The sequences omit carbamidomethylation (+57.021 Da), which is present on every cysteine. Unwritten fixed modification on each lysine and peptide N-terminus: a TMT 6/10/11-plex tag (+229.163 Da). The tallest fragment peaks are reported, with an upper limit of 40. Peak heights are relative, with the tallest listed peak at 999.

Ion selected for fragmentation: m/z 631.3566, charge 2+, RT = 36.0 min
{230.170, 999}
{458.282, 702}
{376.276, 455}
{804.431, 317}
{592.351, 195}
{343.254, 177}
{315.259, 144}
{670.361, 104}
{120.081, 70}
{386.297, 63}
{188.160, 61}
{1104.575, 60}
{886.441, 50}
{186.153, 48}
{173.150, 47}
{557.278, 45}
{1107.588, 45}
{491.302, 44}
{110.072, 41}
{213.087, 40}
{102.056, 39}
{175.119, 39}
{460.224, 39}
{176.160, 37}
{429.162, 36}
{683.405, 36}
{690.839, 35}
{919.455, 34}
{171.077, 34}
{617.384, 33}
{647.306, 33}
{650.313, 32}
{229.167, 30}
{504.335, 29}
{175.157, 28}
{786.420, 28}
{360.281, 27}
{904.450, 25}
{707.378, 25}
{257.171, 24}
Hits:
1. LDPDTDK, probability 99%
Elemental formula: C49[13C]8H94N10[15N]2O19; Calculated monoisotopic mass: 1260.6967 Da; Bond coverage: 6 of 6; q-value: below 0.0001; Protein: Titin (Ttn, A2ASS6); Organism: Mus musculus; Measured neutral mass: 1260.699 Da; Order taken from the database: none
Interpreted peaks: 213.087 -> DP internal; 230.170 -> cleaved tag; 315.259 -> a1+; 343.254 -> b1+; 376.276 -> y1+; 429.162 -> DPDT internal; 458.282 -> b2+; 491.302 -> y2+; 592.351 -> y3+; 670.361 -> b4+; 707.378 -> y4+; 786.420 -> y5-H2O+; 804.431 -> y5+; 886.441 -> b6+; 919.455 -> y6+

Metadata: The biological source of the sample is Mus musculus. The sample: material: skeletal muscle. The digest was prepared with trypsin. Instrument | Q Exactive HF.